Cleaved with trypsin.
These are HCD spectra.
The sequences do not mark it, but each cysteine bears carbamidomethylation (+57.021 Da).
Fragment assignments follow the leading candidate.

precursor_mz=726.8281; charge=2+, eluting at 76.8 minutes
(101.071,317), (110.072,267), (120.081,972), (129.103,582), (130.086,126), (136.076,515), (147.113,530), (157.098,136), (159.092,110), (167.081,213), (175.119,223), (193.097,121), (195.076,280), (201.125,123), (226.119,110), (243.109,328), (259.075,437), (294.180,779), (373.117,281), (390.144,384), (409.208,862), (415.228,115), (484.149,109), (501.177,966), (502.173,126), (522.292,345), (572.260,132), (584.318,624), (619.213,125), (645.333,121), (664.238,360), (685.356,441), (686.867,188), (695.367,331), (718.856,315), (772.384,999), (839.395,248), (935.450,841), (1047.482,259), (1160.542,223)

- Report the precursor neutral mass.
  1451.642 Da, the result of (m/z minus 1.00728) times 2.

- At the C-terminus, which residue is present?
  Lysine (K)

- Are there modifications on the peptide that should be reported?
  Yes, this peptide carries oxidation on M2.

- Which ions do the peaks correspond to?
    101.071 a(1)
  120.081 Imm-F
  129.103 y(1)-18
  130.086 y(1)-17
  136.076 Imm-Y
  147.113 y(1)
  243.109 int. NQ
  259.075 b(2)-17
  294.180 y(2)
  373.117 b(3)-17
  390.144 b(3)
  409.208 y(3)
  501.177 b(4)-17
  522.292 y(4)
  664.238 b(5)-17
  685.356 y(5)
  772.384 y(6)
  935.450 y(7)

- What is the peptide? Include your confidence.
  QM(ox)NQYSYIDFK, near certain

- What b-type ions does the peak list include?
  b3.

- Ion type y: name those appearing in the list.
  y1, y2, y3, y4, y5, y6 and y7.

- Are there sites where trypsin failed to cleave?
  Zero missed sites.

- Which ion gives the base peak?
  The ion observed at m/z 772.384 is y(6). It represents the last 6 residues (SYIDFK), charge 1+.